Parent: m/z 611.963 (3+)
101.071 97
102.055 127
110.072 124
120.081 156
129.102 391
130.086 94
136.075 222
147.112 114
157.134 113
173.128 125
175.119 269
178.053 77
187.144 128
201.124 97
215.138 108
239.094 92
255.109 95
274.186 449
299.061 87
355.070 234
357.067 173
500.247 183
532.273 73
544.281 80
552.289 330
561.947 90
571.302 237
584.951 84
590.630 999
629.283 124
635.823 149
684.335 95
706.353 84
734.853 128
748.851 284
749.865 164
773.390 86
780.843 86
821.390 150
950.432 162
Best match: DRLDEM(+15.99)REQLEEVR
Posterior probability: 90%
Modified residues: oxidation on M6 | Elemental formula: C73H124N24O29S | Calculated mass: 1832.8687 Da | Backbone bonds with an ion: 5 of 13 | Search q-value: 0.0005 | Neutral mass: 1832.867 Da | Residues the ladder does not order: D1-D4, M6-L10
Fragment matches: [(175.119, "y1 +R"), (274.186, "y2 +V"), (532.273, "y4 +EE"), (500.247, "b4"), (629.283, "b5 +E"), (780.843, "b12²⁺"), (255.109, "b2-NH3"), (821.390, "b13-H2O²⁺"), (590.630, "precursor-CH4SO³⁺"), (101.071, "Q immonium"), (102.055, "E immonium")]

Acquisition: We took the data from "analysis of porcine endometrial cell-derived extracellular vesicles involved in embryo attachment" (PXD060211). The sample was sourced from Sus scrofa domesticus. Sample details: strain: primary endometrial cells; material: extracellular vesicles from cell culture medium; medium: DMEM without fetal bovine serum. Proteolytic enzyme: trypsin. Spectra were acquired on Q Exactive.